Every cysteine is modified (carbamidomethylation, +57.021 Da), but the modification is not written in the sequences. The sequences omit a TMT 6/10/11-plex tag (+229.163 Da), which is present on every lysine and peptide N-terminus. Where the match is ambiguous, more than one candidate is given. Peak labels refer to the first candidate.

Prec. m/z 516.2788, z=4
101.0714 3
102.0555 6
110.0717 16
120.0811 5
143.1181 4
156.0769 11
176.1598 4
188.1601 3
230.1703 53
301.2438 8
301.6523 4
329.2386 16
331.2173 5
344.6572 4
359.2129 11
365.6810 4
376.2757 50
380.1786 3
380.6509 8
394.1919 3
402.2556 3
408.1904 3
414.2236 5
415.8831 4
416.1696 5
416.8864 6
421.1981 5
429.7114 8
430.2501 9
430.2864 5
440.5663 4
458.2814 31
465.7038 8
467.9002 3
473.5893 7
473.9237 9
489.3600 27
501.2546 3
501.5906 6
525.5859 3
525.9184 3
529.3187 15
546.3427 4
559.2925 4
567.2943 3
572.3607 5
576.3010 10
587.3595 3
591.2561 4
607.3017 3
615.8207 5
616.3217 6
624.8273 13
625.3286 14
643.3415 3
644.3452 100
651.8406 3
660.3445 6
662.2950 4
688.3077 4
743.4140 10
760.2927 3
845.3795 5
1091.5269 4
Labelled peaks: y1 at 376.2757; y2 at 489.3600; y8^2+ at 576.3010; y9^2+ at 624.8273; y10^2+ at 660.3445; b1 at 329.2386; b2 at 458.2814; b3 at 529.3187; b4 at 644.3452; b5 at 743.4140; y8-H2O^2+ at 567.2943; y9-H2O^2+ at 615.8207; a1 at 301.2438; a2 at 430.2864; imm. Q at 101.0714; imm. E at 102.0555; tag ion at 230.1703; y9-H2O^2+ isotope at 616.3217; y9^2+ isotope at 625.3286
Candidate: VEADVAPPQVQGDLK + a calcium ion in place of two protons (+37.947 Da) (site open) (confidence 90%)
Source protein: AHNAK nucleoprotein 2 (Ahnak2, A0A7N9VR94) | Protein's organism: Mus musculus

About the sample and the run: Origin (species): Mus musculus. Experimental condition: strain: C57BL/6 background; material: tibialis anterior muscle; health: mixed: healthy and Duchenne muscular dystrophy models; time: 80 weeks of age; multiplexed genotypes: wild type, mdx, mdx52 (3 mice each); fraction: IEF fraction 18. Protease for the digest: trypsin. MS/MS on Q Exactive, fragmentation by HCD.